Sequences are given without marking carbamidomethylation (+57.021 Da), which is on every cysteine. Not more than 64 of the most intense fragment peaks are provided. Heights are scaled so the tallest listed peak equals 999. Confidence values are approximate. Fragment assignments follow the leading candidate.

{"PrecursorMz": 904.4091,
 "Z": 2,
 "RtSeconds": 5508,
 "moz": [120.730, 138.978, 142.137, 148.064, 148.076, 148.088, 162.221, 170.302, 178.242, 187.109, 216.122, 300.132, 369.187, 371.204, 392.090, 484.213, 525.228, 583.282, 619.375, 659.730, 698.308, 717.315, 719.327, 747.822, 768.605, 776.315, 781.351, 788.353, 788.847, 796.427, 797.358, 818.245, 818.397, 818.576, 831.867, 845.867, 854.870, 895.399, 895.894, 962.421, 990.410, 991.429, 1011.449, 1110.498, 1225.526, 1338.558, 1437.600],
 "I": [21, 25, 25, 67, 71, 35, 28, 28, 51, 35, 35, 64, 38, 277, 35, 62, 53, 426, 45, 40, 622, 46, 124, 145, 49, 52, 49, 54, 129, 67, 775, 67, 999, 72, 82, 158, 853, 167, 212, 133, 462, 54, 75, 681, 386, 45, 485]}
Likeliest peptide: no peptide assigned
Neutral mass: 1806.804 Da

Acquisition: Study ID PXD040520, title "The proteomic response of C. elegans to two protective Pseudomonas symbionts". The biological material was derived from Caenorhabditis elegans. Digestion protease: trypsin. Spectra were recorded on Orbitrap Fusion Lumos using HCD fragmentation.